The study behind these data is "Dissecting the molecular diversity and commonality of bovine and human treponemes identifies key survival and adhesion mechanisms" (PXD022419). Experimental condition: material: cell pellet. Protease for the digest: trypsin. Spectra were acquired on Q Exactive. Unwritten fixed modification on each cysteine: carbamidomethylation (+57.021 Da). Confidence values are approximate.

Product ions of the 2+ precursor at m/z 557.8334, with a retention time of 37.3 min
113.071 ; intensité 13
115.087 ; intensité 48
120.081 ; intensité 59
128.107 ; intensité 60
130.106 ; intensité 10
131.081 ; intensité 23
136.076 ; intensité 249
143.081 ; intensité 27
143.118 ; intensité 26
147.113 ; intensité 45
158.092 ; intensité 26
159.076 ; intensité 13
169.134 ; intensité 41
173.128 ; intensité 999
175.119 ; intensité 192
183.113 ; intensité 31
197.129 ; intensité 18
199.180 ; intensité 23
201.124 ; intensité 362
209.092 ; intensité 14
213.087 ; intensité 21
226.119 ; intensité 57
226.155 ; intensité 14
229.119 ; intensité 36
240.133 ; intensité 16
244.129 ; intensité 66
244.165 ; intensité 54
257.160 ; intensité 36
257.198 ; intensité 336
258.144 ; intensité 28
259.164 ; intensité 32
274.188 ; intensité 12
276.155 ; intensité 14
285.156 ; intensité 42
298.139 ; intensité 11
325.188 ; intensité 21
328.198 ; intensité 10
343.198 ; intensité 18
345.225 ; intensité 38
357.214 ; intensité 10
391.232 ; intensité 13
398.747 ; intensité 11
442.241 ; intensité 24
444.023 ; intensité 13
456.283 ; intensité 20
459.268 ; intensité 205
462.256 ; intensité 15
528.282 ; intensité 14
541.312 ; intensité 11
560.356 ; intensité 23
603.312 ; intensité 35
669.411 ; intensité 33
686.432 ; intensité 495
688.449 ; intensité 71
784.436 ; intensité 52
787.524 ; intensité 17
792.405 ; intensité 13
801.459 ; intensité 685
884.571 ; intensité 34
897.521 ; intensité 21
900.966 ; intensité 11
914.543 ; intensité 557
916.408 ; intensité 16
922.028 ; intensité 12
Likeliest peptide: SIIDKVNAVR (0.99)
Elemental formula: C48H87N15O15
Mass error: +1.5 ppm
Share of listed intensity explained: 72%
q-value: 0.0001
Neutral mass: 1113.652 Da
Peak identities:
158.092	y1-NH3
173.128	a2
175.119	y1
183.113	b2-H2O
201.124	b2
229.119	ID internal
244.129	DK internal
257.160	y2-NH3
274.188	y2
285.156	VNA internal
328.198	y3-NH3
343.198	DKV internal
345.225	y3
357.214	IDK internal
442.241	y4-NH3
456.283	IDKV internal
459.268	y4
541.312	y5-NH3
669.411	y6-NH3
686.432	y6
784.436	y7-NH3
801.459	y7
897.521	y8-NH3
914.543	y8